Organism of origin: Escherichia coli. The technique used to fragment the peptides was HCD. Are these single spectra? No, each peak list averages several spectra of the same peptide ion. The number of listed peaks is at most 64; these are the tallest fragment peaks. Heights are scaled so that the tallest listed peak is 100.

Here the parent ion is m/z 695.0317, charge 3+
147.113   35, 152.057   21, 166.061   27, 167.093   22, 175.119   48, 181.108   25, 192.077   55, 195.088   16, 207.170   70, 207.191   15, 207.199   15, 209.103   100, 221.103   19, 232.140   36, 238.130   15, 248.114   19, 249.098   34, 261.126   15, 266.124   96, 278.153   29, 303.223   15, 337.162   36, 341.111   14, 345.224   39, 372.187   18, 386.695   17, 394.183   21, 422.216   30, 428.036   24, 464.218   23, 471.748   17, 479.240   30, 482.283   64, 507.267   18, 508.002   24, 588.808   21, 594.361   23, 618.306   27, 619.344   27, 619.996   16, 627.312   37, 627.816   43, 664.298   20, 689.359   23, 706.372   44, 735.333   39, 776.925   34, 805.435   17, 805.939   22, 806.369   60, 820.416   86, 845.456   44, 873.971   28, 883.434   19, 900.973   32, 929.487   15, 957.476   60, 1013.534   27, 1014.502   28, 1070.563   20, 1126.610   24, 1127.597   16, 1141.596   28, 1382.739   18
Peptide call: AHQH[+57.0215]GIAAVALHNSHHIGR
Probability: 0.55
Not ruled out: AH[+57.0215]QHGIAAVALHNSHHIGR, 0.35; [+57.0215]-AHQHGIAAVALHNSHHIGR, 0.05
From protein: Hydroxycarboxylate dehydrogenase B (hcxB, P30178)
Position in protein: 105-123
Taxon: Escherichia coli
Matched peaks for the leading candidate: 175.119 = y1+, 181.108 = a2+, 209.103 = b2+, 232.140 = y2+, 266.124 = b4++, 337.162 = b3+, 345.224 = y3+, 386.695 = b7++, 422.216 = b8++, 471.748 = b9++, 479.240 = y8++, 482.283 = y4+, 507.267 = b10++, 619.344 = y5+, 689.359 = b13++, 706.372 = y6+, 776.925 = y15++, 820.416 = y7+, 873.971 = y16++, 929.487 = y17-NH3++, 957.476 = y8+, 1013.534 = b10+, 1070.563 = y9+, 1126.610 = b11+, 1127.597 = b11+ isotope, 1141.596 = y10+, 1382.739 = y13+